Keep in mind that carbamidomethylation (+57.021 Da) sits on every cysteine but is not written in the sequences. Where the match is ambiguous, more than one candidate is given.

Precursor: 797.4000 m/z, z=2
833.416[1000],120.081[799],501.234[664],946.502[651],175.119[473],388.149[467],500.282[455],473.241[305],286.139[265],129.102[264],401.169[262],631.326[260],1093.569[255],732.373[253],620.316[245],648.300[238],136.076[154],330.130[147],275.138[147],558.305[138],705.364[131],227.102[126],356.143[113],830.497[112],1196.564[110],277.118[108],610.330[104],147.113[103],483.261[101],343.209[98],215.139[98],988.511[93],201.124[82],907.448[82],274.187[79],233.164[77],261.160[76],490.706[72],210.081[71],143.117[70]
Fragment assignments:
* 175.119 = y1 +R
* 274.187 = y2 +V
* 500.282 = y4 +PE
* 631.326 = y5 +M
* 732.373 = y6 +T
* 833.416 = y7 +T
* 946.502 = y8 +L
* 1093.569 = y9 +F
* 388.149 = b3 +(-17.03)-QEF
* 501.234 = b4 +L
* 648.300 = b5 +F
* 473.241 = a4
* 215.139 = int(LT)
* 227.102 = int(PE)
* 233.164 = int(FL-CO)
* 261.160 = int(FL)
* 277.118 = int(EF)
* 120.081 = imm F
Possible sequences:
1. (-17.03)-QEFLFLTTMPEVR (0.99)
Modifications: cyclisation to pyroglutamate on the N-terminus
Elemental formula: C74H112N16O21S
Calculated mass: 1592.7909 Da
Precursor mass error: -3.4 ppm
Share of listed intensity explained: 68%
Bonds covered: 9 of 12
Neutral mass: 1592.785 Da
Order not shown by the fragments: Q1-F3, P10-E11

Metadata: Source organism: Homo sapiens. Proteolytic enzyme: trypsin. Fragmentation mode: HCD.